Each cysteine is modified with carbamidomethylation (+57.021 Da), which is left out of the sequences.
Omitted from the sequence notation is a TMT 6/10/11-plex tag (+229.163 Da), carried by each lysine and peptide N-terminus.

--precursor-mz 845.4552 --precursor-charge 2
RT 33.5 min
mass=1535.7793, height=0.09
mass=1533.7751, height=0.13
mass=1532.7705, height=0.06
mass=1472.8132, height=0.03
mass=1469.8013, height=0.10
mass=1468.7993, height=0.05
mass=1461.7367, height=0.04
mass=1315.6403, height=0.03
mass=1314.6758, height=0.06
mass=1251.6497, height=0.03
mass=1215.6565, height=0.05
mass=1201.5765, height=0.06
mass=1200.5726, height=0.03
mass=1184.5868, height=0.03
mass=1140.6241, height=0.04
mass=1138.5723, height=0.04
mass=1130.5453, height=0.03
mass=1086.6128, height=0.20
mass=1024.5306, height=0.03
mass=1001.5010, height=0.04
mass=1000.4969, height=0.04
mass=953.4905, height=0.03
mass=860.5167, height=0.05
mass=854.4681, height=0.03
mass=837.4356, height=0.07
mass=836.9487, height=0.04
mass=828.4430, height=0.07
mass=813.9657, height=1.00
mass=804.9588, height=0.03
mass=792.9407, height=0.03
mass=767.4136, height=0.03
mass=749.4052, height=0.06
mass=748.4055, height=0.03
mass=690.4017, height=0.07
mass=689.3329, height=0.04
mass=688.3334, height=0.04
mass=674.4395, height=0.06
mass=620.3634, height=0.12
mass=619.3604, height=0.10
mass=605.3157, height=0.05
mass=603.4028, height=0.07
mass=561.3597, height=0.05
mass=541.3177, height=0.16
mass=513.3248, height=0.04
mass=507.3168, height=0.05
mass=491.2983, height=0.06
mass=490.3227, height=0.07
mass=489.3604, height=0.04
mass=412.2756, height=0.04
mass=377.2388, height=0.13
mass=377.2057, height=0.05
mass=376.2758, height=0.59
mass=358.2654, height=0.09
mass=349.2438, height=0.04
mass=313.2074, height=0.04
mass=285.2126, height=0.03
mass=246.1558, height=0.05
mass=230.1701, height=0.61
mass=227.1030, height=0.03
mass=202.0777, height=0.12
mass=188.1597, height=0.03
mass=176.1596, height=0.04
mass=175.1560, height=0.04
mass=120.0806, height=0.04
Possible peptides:
1. FIAEYSNEMK | 90%
Elemental formula: C71[13C]8H122N14[15N]2O22S; Calculated monoisotopic mass: 1688.8849 Da; Matched intensity: 34%; Bond coverage: 7 of 9; Protein: GDP-mannose pyrophosphatase (nudK, A0AAD0YYE8); Location: 133-142; Order taken from the database: S6-E8
Annotation: 120.0806 Imm-F; 230.1701 intact tag; 349.2438 a1; 358.2654 y1-H2O; 376.2758 y1; 377.2388 b1; 490.3227 b2; 507.3168 y2; 561.3597 b3; 690.4017 b4; 837.4356 y5; 1000.4969 y6; 1001.5010 y6 iso1; 1200.5726 y8

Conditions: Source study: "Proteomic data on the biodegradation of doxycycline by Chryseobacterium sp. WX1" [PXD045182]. The sample derives from Chryseobacterium sp. P567. Experimental condition: strain: WX1; material: cells; time: 24 h; medium: doxycycline degradation medium. Protease: trypsin. The mass spectrometer used was Orbitrap Exploris 480, with HCD as the fragmentation method.